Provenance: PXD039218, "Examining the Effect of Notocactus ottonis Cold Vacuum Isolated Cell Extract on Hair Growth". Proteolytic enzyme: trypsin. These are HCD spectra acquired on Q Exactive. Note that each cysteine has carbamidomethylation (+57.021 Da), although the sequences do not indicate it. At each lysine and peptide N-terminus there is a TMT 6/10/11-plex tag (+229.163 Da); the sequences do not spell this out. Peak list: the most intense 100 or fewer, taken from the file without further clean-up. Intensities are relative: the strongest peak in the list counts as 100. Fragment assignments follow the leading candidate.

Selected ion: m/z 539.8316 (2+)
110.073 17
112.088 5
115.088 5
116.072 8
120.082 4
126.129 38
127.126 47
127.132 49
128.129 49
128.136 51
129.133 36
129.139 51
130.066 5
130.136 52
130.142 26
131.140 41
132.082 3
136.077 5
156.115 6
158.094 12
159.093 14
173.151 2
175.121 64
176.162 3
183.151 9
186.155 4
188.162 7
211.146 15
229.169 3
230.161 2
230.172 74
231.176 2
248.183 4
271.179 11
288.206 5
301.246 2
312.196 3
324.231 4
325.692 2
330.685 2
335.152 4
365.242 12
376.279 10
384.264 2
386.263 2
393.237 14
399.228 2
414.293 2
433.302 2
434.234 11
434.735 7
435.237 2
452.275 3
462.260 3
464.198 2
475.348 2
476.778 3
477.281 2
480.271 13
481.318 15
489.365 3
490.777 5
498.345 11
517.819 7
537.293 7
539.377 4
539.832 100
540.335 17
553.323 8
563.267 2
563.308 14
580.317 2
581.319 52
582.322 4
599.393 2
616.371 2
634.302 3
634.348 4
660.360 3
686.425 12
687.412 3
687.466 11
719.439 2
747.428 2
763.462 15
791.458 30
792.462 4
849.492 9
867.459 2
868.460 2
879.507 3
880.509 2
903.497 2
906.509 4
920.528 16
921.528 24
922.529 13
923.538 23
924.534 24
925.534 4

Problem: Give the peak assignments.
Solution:
- 175.121: y1 +R
- 288.206: y2 +I
- 498.345: y4 +PL
- 599.393: y5 +T
- 686.425: y6 +S
- 393.237: b1 +Y
- 480.271: b2 +S
- 581.319: b3 +T
- 791.458: b5 +PL
- 158.094: y1-NH3
- 271.179: y2-NH3
- 384.264: y3-NH3
- 481.318: y4-NH3
- 462.260: b2-H2O
- 563.308: b3-H2O
- 660.360: b4-H2O
- 365.242: a1
- 452.275: a2
- 553.323: a3
- 763.462: a5
- 539.832: precursor++
- 312.196: int TPL
- 324.231: int PLI
- 399.228: int STPL
- 112.088: Imm-R-NH3
- 136.077: Imm-Y
- 230.172: whole tag
- 126.129: reporter
- 127.126: reporter
- 127.132: reporter
- 128.129: reporter
- 128.136: reporter
- 129.133: reporter
- 129.139: reporter
- 130.136: reporter
- 130.142: reporter
- 131.140: reporter
- 231.176: whole tag iso1
- 540.335: precursor++ iso1
- 582.322: b3 iso1
- 792.462: b5 iso1

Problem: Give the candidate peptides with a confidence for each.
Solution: YSTPLIR
Chance of being right: 95%